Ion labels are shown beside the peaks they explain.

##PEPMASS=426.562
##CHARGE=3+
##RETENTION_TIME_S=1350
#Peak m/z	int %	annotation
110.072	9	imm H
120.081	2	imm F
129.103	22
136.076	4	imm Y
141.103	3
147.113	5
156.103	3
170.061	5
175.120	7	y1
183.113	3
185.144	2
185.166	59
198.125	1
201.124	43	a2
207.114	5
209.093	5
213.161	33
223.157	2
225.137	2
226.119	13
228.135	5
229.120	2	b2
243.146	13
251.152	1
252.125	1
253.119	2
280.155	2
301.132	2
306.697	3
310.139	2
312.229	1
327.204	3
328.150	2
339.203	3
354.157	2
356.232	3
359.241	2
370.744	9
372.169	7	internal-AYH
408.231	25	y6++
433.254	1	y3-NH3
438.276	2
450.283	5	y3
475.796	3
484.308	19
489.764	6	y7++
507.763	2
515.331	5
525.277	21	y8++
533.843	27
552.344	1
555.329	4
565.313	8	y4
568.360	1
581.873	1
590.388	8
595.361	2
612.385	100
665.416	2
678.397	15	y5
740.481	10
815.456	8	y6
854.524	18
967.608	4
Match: DIAYHLDKFR (secure, 99%)
Modifications: none
Molecular formula: C59H88N16O16
Monoisotopic mass: 1276.6564 Da
Explained intensity: 28%
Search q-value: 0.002
Peptide ends: one end was not made by the enzyme

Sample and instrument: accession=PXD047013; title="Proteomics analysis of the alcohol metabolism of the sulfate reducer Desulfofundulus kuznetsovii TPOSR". Derived from Desulfofundulus sp. TPOSR. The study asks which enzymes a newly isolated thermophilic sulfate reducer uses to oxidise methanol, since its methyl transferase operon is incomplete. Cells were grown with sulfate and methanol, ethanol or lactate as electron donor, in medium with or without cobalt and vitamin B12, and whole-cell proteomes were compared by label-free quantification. Sample details: strain: TPOSR (DSM 110707); genome: GCF_011393055.1; material: cells; treatment: lactate (20 mM) as electron donor; time: mid-exponential phase. Peptides were generated by digestion with trypsin. Instrument and fragmentation method: Orbitrap Exploris 480, HCD.